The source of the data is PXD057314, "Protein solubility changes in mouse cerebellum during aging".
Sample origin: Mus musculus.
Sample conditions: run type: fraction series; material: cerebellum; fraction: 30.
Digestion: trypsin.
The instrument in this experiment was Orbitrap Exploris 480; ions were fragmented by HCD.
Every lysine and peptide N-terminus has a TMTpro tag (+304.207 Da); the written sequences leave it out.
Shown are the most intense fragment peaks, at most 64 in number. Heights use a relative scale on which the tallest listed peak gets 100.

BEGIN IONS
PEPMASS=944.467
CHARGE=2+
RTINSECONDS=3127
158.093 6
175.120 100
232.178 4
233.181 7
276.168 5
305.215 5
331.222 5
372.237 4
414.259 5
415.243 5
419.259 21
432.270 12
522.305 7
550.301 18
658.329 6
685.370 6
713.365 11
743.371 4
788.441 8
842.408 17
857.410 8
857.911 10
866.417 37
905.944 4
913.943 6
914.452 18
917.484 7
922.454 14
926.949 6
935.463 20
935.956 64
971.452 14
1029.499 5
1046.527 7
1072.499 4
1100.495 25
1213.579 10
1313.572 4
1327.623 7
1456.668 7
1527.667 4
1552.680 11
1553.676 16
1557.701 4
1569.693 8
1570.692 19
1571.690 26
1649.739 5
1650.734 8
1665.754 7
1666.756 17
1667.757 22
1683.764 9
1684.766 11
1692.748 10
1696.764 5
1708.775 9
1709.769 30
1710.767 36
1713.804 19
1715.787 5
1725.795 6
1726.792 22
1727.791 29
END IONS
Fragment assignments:
175.12	y1
331.22	y2
432.27	y3
788.44	y6
917.48	y7
1046.53	y8
419.26	b1
550.30	b2
713.37	b3
842.41	b4
971.45	b5
1100.50	b6
1213.58	b7
1327.62	b8
1456.67	b9
1557.70	b10
1713.80	b11
857.41	b11^2
158.09	y1-17
414.26	y3-18
415.24	y3-17
658.33	y5-17
1029.50	y8-17
522.31	a2
685.37	a3
1072.50	a6
935.46	p-18^2
935.96	p-17^2
305.22	intact tag
857.91	b11^2+i
Suggested sequence: NMYEEEINETRR
Probability: 0.99
Bond coverage: 11 of 11 | Protein's organism: Mus musculus | Measured neutral mass: 1886.919 Da | Residues whose order the peaks leave open: none